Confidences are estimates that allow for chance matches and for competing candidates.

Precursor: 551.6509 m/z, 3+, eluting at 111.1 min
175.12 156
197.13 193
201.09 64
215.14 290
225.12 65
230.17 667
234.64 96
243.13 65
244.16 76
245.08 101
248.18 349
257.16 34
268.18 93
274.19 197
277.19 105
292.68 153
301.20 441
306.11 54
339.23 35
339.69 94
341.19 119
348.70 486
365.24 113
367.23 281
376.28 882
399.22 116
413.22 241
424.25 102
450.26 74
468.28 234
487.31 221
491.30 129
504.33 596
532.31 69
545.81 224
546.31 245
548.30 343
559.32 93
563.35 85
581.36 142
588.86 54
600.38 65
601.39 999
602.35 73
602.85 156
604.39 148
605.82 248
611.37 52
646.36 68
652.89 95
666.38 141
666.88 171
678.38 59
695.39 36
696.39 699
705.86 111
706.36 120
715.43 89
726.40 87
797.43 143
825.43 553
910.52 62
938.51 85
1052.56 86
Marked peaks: 376.28 [y1+ +K(tmt)], 504.33 [y2+ +Q], 601.39 [y3+ +P], 301.20 [y3++], 715.43 [y4+ +N], 367.23 [b1+ +(tmt)-H], 468.28 [b2+ +T], 234.64 [b2++], 581.36 [b3+ +L], 696.39 [b4+ +D], 348.70 [b4++], 825.43 [b5+ +E], 413.22 [b5++], 938.51 [b6+ +L], 1052.56 [b7+ +N], 487.31 [y2-NH3+], 244.16 [y2-NH3++], 292.68 [y3-NH3++], 450.26 [b2-H2O+], 563.35 [b3-H2O+], 678.38 [b4-H2O+], 339.69 [b4-H2O++], 339.23 [a1+], 797.43 [a5+], 910.52 [a6+], 197.13 [int(TL-H2O)], 215.14 [int(TL)], 225.12 [int(EL-H2O)], 243.13 [int(EL)], 245.08 [int(DE)], 230.17 [intact tag]
Assignment: (tmt)-HTLDELNPQK(tmt) (confident)
Mods: a TMT 6/10/11-plex tag on the N-terminus and a TMT 6/10/11-plex tag on K10
Chemical formula: C67[13C]8H123N17[15N]2O22
Calculated mass: 1651.9299 Da
Intensity explained: 66%
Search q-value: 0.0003
Source protein: 5'-AMP-activated protein kinase catalytic subunit alpha-1 (PRKAA1, Q13131)
Residues: 387-396
Protein's organism: Homo sapiens
Observed mass: 1651.931 Da

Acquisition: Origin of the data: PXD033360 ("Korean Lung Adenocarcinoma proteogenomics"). This sample is of Homo sapiens origin. Conditions of this sample: material: lung tissue; clinical group: never-smoker lung adenocarcinoma without EGFR or ALK alteration; extract: tryptic peptides, high-pH reversed-phase fraction, global proteome; fraction: 11. Enzyme: trypsin. Precursors were fragmented using HCD; instrument: Q Exactive.